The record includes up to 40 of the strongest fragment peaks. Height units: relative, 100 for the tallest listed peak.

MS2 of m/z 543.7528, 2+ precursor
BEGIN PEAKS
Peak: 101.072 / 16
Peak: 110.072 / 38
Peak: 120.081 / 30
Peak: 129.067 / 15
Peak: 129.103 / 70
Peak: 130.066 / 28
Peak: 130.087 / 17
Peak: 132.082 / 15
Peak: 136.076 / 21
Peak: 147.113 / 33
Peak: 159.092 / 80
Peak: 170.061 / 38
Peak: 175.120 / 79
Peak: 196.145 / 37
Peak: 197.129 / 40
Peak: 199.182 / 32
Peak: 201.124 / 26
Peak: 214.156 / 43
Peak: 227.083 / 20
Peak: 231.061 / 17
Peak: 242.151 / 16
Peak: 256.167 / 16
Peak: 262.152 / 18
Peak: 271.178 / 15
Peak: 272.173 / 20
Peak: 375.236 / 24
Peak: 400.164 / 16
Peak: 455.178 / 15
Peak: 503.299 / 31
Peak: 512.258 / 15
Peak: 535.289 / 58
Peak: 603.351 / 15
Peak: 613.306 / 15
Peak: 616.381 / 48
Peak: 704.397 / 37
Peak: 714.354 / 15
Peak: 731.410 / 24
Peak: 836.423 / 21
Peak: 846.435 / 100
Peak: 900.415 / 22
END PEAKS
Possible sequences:
1. WGETTFM[+15.9949]AK - 99%
Elemental formula: C49H71N11O15S; Calculated monoisotopic mass: 1085.4852 Da; Precursor error: +5.4 ppm; Backbone bonds with an ion: 5 of 8; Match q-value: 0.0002; Protein: Wings apart-like protein homolog (WAPL, Q7Z5K2); Taxon: Homo sapiens; Precursor neutral mass: 1085.491 Da; Residues the ladder does not order: G2-E3, F6-A8
Marked peaks:
BEGIN PEAKS
Peak: 101.072 / 16 <?>
Peak: 110.072 / 38 <?>
Peak: 120.081 / 30 <Imm-F>
Peak: 129.067 / 15 <?>
Peak: 129.103 / 70 <y1-H2O>
Peak: 130.066 / 28 <?>
Peak: 130.087 / 17 <y1-NH3>
Peak: 132.082 / 15 <?>
Peak: 136.076 / 21 <?>
Peak: 147.113 / 33 <y1>
Peak: 159.092 / 80 <Imm-W>
Peak: 170.061 / 38 <?>
Peak: 175.120 / 79 <?>
Peak: 196.145 / 37 <?>
Peak: 197.129 / 40 <?>
Peak: 199.182 / 32 <?>
Peak: 201.124 / 26 <y2-NH3>
Peak: 214.156 / 43 <?>
Peak: 227.083 / 20 <?>
Peak: 231.061 / 17 <?>
Peak: 242.151 / 16 <?>
Peak: 256.167 / 16 <?>
Peak: 262.152 / 18 <?>
Peak: 271.178 / 15 <?>
Peak: 272.173 / 20 <?>
Peak: 375.236 / 24 <?>
Peak: 400.164 / 16 <?>
Peak: 455.178 / 15 <?>
Peak: 503.299 / 31 <?>
Peak: 512.258 / 15 <y4>
Peak: 535.289 / 58 <?>
Peak: 603.351 / 15 <?>
Peak: 613.306 / 15 <y5>
Peak: 616.381 / 48 <?>
Peak: 704.397 / 37 <?>
Peak: 714.354 / 15 <y6>
Peak: 731.410 / 24 <?>
Peak: 836.423 / 21 <y8-CH4SO>
Peak: 846.435 / 100 <?>
Peak: 900.415 / 22 <y8>
END PEAKS

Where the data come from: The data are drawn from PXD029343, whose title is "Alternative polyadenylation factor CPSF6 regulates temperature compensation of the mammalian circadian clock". The material is from Homo sapiens. Experimental condition: strain: U-2 OS; material: cells. The protein sample was treated with trypsin for digestion. Fragment spectra were generated by HCD and measured on Q Exactive HF.